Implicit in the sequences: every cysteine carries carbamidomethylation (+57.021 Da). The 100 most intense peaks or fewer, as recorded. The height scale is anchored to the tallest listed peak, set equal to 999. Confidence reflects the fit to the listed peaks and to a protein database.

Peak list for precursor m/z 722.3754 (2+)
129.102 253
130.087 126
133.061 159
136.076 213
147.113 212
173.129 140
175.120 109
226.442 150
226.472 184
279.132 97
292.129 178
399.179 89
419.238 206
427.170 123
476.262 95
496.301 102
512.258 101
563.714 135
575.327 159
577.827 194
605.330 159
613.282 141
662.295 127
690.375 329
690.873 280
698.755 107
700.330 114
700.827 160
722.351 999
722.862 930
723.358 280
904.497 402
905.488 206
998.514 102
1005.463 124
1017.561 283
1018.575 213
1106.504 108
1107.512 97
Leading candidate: AM[Oxidation]AHLESLGVPFR 0.99
PTMs: oxidation on M2
Elemental formula: C64H102N18O18S
Calculated mass: 1442.7340 Da
Error: +1.5 ppm
Intensity explained: 28%
Backbone bonds with an ion: 6 of 12
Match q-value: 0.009
Explained peaks: y1 (175.120) | a4 (399.179) | y3 (419.238) | b4 (427.170) | b5-CH4SO (476.262) | y5 (575.327) | y10++ (577.827) | precursor-CH4SO++ (690.375) | precursor-CH4SO++ iso1 (690.873) | y8 (904.497) | y9 (1017.561)

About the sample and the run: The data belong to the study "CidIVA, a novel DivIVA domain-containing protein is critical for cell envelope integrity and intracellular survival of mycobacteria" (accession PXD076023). Sample details: organism: Mycobacterium smegmatis; material: cell lysate immunoprecipitate; treatment: anti-FLAG pull-down; time: 12 h growth. Proteins were digested with trypsin. The instrument was orbitrap, and the fragmentation method was HCD.